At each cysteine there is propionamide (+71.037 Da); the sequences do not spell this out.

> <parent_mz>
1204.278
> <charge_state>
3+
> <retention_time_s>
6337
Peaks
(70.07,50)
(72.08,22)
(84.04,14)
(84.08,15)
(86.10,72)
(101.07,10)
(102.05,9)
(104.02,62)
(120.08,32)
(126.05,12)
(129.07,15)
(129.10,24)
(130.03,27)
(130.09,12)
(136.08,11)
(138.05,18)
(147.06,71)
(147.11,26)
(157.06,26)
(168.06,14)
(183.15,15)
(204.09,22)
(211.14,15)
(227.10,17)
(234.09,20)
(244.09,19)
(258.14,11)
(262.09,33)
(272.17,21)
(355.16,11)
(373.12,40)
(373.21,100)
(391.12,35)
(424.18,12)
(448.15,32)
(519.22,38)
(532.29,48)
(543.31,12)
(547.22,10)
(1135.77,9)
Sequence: CSEGVFLLTTTPRPVIVEPLEQLDDEDGLPEK
Est. probability: 0.60
Other possibilities: none found
Fragment annotation:
70.07: Imm-P
72.08: Imm-V
84.04: Imm-E-H2O
84.08: Imm-K-NH3
86.10: Imm-L/I
101.07: Imm-Q
102.05: Imm-E
120.08: Imm-F
129.10: y1-H2O+
130.09: y1-NH3+
147.06: a1+
147.11: y1+
183.15: internal PL-CO
211.14: internal PL
227.10: internal EP
234.09: a2+
258.14: y2-H2O+
262.09: b2+
373.12: b3-H2O+
373.21: y3+
391.12: b3+
448.15: b4+
519.22: a5+
543.31: y5+
547.22: b5+

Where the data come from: The sample was obtained from Homo sapiens. Recorded for this sample: strain: SH-SY5Y; material: cell lysate tryptic digest (pooled, untreated cells); treatment: none (unconverted control digest); dose: none. The peptides result from digestion with trypsin. Acquisition was done on Q Exactive.